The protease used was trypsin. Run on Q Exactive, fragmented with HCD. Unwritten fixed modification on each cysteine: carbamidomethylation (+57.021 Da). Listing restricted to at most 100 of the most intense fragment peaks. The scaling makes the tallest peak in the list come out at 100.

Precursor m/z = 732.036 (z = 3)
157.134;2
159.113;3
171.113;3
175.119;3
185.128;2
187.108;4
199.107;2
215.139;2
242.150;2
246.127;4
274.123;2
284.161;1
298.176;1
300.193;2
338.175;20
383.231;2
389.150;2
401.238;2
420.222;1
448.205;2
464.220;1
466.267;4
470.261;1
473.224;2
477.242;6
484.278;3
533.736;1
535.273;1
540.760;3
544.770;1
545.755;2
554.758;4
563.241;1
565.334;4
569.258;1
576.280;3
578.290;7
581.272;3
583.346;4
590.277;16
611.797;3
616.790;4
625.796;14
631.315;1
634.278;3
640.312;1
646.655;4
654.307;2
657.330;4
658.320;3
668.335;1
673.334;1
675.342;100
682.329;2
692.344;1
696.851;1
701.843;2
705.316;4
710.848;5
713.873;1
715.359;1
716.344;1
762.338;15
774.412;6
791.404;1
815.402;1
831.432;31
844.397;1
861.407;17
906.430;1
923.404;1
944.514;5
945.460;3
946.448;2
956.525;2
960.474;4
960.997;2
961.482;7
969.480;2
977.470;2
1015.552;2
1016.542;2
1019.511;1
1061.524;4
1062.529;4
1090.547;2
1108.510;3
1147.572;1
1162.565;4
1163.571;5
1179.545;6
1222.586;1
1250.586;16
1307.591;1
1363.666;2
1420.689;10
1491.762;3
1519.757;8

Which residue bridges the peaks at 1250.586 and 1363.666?
The separation is 113.080, consistent with leucine or isoleucine (L/I) at residue mass 113.084.

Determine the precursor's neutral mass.
2193.086 Da, i.e. (m/z − 1.00728) × 3.

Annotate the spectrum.
157.13 [internal AL-CO], 171.11 [internal GL], 175.12 [y_1+], 185.13 [internal AL], 199.11 [internal PT], 242.15 [internal ALG], 246.13 [a_2+], 274.12 [b_2+], 298.18 [internal VPT], 338.18 [y_7++], 389.15 [b_3+], 420.22 [y_4+], 464.22 [b_8-H2O++], 473.22 [b_8++], 477.24 [y_5+], 545.76 [b_9-H2O++], 554.76 [b_9++], 578.29 [y_6+], 581.27 [b_10-H2O++], 590.28 [b_10++], 616.79 [b_11-H2O++], 625.80 [b_11++], 657.33 [y_7-H2O+], 658.32 [y_7-NH3+], 673.33 [b_12-H2O++], 675.34 [y_7+], 701.84 [b_13-H2O++], 710.85 [b_13++], 715.36 [b_6+], 774.41 [y_8+], 831.43 [y_9+], 844.40 [b_7+], 944.51 [y_10+], 961.00 [y_19++], 1015.55 [y_11+], 1108.51 [b_9+], 1179.55 [b_10+], 1222.59 [a_11+], 1250.59 [b_11+], 1363.67 [b_12+], 1420.69 [b_13+], 1491.76 [a_14+], 1519.76 [b_14+]

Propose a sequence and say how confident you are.
CLN[Deamidated]GLRETYAALGVPTGSASR, 0.99

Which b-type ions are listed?
b2, b3, b6, b7, b8, b9, b10, b11, b12, b13 and b14.

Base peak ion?
The peak at m/z 675.342 belongs to y_7+, i.e. the last 7 residues (PTGSASR), charge 1+.

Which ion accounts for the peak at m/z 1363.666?
m/z 1363.666 = b_12+; the first 12 residues (CLNGLRETYAAL), charge 1+.

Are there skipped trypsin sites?
1 missed: after R6.